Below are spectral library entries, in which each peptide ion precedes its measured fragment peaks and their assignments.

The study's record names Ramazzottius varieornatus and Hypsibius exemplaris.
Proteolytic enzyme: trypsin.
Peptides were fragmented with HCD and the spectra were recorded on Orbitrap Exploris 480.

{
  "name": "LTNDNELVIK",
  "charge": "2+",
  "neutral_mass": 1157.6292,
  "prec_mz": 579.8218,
  "MZ": [125.1072,129.1021,130.0862,142.1225,147.1127,152.1068,169.1338,187.1440,197.1289,215.1392,216.0978,230.0787,244.0942,260.1969,311.1707,331.1277,344.1176,357.1766,359.1196,359.2661,393.2235,444.2114,455.1674,456.2455,464.2495,472.2087,472.3491,473.1628,523.2806,541.2271,569.2230,570.8157,571.2786,574.2096,584.1959,586.2488,601.3931,651.2637,652.2612,653.2423,668.2916,670.2701,685.3155,687.2983,715.4365,752.3102,769.3415,782.3780,783.3597,786.3705,798.4004,830.4637,840.4452,927.4902,944.5049,945.7382,955.4731,1010.5073,1027.5454,1028.5341,1029.5114,1038.5203,1045.5530,1055.5399],
  "rel": [104,137,145,346,413,155,126,821,109,415,65,81,48,340,32,36,40,66,48,189,51,36,33,48,30,87,138,108,48,44,73,40,63,33,31,124,97,35,56,42,80,78,114,60,192,37,72,36,42,49,31,362,58,119,1000,30,40,32,66,72,35,30,468,114],
  "label": ["","y1-H2O","y1-NH3","","y1","","","a2","b2-H2O","b2","int(TN)","int(ND)","int(NE)","y2","b3-H2O","int(TND)","int(NDN)","int(NEL)","int(DNE)","y3","","b4","","int(NELV)","","","y4","int(NDNE)","y9^2","b5-NH3","","precursor-H2O^2","","","","","y5","","","","","b6-NH3","","b6","y6","","","","b7-NH3","","","y7","","","y8","","","","y9-H2O","y9-NH3","","","y9",""]
}
Estimated confidence: 99%

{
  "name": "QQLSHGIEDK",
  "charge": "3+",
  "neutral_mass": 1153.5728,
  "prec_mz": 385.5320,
  "MZ": [129.0661,129.1023,130.0867,147.1130,151.5578,212.1027,225.0999,240.0986,262.1396,274.6509,288.6497,308.1646,317.1599,349.6767,373.1716,379.5316,379.8530,393.1941,438.2238,449.7362,504.7520,505.2571,561.2888,698.3462],
  "rel": [677,1000,662,618,208,324,332,398,828,452,367,301,430,612,387,391,223,456,284,467,250,627,954,323],
  "label": ["","y1-H2O","y1-NH3","y1","","","int(SH)","b2-NH3","y2","","b5-H2O^2","","b6-H2O^2","y6^2","y3-H2O","precursor-H2O^3","precursor-NH3^3","y7^2","b8-H2O^2","y8^2","","y9-NH3^2","y5","y6"]
}
Estimated confidence: 99%

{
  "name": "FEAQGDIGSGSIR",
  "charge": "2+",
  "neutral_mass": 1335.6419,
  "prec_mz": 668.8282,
  "MZ": [155.0806,173.0923,175.1191,183.0762,185.1646,186.0914,187.1441,200.1030,207.1130,215.1394,235.1450,249.1233,263.1403,277.1184,284.0866,301.1140,303.1777,311.1358,314.2079,330.1441,348.1563,355.1231,365.1815,369.1772,372.1511,432.2566,476.2055,483.1849,486.2489,511.7585,513.2575,513.7460,519.2917,522.2581,530.3057,530.7697,576.3104,604.3448,658.3643,659.3661,660.3569,689.3936,787.4006,788.4055,804.4240,843.4337,858.4438,859.4456,861.4423,971.4984,972.4766,989.5038,990.4911,1005.4797,1021.5048,1022.5097,1025.5085,1043.5358,1060.5381,1120.5636,1121.5833,1171.5516,1172.5549,1189.5891],
  "rel": [23,30,146,88,25,68,493,148,22,439,65,574,33,756,28,27,33,41,106,30,193,33,76,37,77,67,23,40,80,23,62,24,85,43,35,25,579,61,42,49,24,396,107,140,154,27,165,265,1000,35,151,355,100,34,170,555,51,31,622,46,225,26,36,49],
  "label": ["","","y1","","","","","int(AQ)","","","","a2","","b2","","int(QGD)","","","","b3-H2O","b3","","","","int(AQGD)","y4","","","y10-H2O^2","","","","y5","y11-NH3^2","","y11^2","y6","","","","","y7","y8-NH3","","y8","y9-H2O","","","y9","y10-H2O","y10-NH3","y10","","","","","","","y11","","","","y12-NH3","y12"]
}
Estimated confidence: 99%

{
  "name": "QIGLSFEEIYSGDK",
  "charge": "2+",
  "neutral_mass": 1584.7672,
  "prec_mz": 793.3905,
  "MZ": [196.1440,214.1549,219.8210,222.7410,242.1495,319.1628,406.1937,498.9330,569.2585,682.3427,784.3702,784.8981,812.3894,940.4275,1087.4949,1174.5258,1175.5309,1185.5927,1344.6382,1345.6326],
  "rel": [307,1000,187,190,249,191,492,178,467,298,439,867,263,437,449,630,762,205,650,931],
  "label": ["","a2","","","b2","y3","y4","","y5","y6","","","","y8","y9","y10","y10 iso1","","y12","y12 iso1"]
}
Estimated confidence: 99%

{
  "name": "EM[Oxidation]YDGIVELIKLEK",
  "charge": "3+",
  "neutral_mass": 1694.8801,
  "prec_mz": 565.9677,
  "MZ": [167.0816,178.0501,185.0930,195.0768,196.0603,200.1392,201.1237,213.0877,229.1185,231.0803,233.1641,258.1450,259.0749,261.1600,276.1562,277.0847,279.0988,286.1401,315.7114,336.1184,342.2052,371.2297,372.7528,375.2017,389.2401,403.1978,421.2116,422.1394,427.7715,436.7767,449.2037,473.1658,486.3128,501.6128,512.3095,517.3358,530.1827,531.2883,537.1654,538.6323,571.3623,594.1896,597.3970,612.1989,615.2875,627.3297,628.8735,630.4199,631.4152,644.3743,661.2825,696.4669,697.2872,710.4122,725.2841,726.4412,743.5062,757.4573,854.5086,871.5010,872.5466,971.6114,1141.7261,1256.7292],
  "rel": [671,177,110,1000,176,85,128,147,144,88,514,159,951,148,137,218,151,164,79,484,100,116,74,123,259,148,235,71,178,104,100,74,296,74,80,421,94,198,121,156,318,148,123,93,85,88,288,417,74,338,169,77,74,293,161,100,483,190,167,946,912,856,126,107],
  "label": ["","","","","","","int(VE-CO)","b2-CH4SO","int(VE)","","","y2-H2O","b2-H2O","","y2","b2","int(YD)","int(DGI)","y5^2","int(YDG)","int(IVE)","y3-H2O","","","y3","","","b3-H2O","y7-H2O^2","y7^2","int(YDGI)","","y8^2","","","y4","","","b4-H2O","","y10^2","b5-H2O","","b5","","","y11^2","y5","","","b6-CH4SO","","a6","y12^2","b6","","y6","","","","y7","y8","y10","y11"]
}
Estimated confidence: 99%

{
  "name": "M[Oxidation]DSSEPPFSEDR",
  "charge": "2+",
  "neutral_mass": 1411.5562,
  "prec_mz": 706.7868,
  "MZ": [178.5591,199.0718,263.0699,332.0945,350.1030,362.3639,415.2031,419.1248,424.2022,440.7324,506.2190,548.1635,698.8016,750.3480,808.3641,829.3988,847.3931,976.4433,1063.4696,1150.5087,1405.4698],
  "rel": [53,85,330,60,107,47,46,58,203,60,60,59,122,137,78,51,1000,100,184,136,49],
  "label": ["","b2-CH4SO","b2","b3-H2O","b3","","y7-H2O^2","b4-H2O","y7^2","","y4","b5-H2O","","y6","","y7-H2O","y7","y8","y9","y10",""]
}
Estimated confidence: 99%